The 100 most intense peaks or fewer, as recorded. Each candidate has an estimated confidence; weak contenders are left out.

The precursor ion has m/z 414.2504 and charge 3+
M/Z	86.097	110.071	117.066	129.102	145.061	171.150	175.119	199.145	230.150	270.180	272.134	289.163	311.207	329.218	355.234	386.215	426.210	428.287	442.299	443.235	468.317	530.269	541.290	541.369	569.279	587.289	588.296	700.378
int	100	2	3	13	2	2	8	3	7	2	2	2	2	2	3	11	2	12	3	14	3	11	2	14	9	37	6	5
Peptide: TKVVIIGSGPNR (firm, 99%)
PTMs: none
Intensity explained: 90%
Bonds covered: 10 of 11
Order not fixed by the main ion series: T1-K2
Peak annotations:
m/z 86.097: Imm-L/I
m/z 117.066: int GS-CO
m/z 145.061: int GS
m/z 171.150: int VV-CO
m/z 175.119: y1
m/z 199.145: int VV
m/z 230.150: b2
m/z 272.134: y2-NH3
m/z 289.163: y2
m/z 311.207: b3-H2O
m/z 329.218: b3
m/z 386.215: y3
m/z 426.210: y4-NH3
m/z 428.287: b4
m/z 443.235: y4
m/z 530.269: y5
m/z 541.369: b5
m/z 569.279: y6-H2O
m/z 587.289: y6
m/z 588.296: y6 isotope
m/z 700.378: y7

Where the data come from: Organism(s): Microbacterium sp. Experimental condition: strain: HG3. The proteins had been digested by trypsin. The instrument used was Q Exactive HF.